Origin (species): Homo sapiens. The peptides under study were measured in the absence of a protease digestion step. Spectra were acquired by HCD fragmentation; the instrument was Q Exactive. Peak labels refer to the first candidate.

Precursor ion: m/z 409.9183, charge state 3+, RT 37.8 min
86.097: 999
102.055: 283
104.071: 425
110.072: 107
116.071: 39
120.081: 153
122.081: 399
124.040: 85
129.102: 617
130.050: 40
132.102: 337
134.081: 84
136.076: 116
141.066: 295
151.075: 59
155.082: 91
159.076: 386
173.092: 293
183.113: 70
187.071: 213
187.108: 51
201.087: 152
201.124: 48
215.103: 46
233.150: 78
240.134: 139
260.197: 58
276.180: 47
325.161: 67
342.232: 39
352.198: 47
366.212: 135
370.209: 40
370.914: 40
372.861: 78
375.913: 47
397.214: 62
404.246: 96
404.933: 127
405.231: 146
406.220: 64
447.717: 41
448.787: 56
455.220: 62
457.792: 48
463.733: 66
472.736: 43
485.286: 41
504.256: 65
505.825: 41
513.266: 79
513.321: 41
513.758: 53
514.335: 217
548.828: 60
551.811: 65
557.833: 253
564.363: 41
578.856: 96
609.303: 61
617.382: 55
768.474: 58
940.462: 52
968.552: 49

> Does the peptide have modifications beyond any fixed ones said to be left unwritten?
No, none to report.

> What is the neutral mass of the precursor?
Multiplying (m/z − 1.00728) by 3 gives a neutral mass of 1226.733 Da.

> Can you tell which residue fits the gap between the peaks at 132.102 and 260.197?
The peaks are 128.095 apart, matching lysine (K) with residue mass 128.095.

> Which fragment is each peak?
132.102 (y1+); 260.197 (y2+); 514.335 (y8++); 578.856 (y9++); 201.087 (b2+); 485.286 (b4+); 968.552 (b8+); 548.828 (b9++); 505.825 (y8-NH3++); 173.092 (a2+); 404.246 (p-NH3+++); 86.097 (imm L/I); 102.055 (imm E)

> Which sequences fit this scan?
#1 AEKRILQEKL, high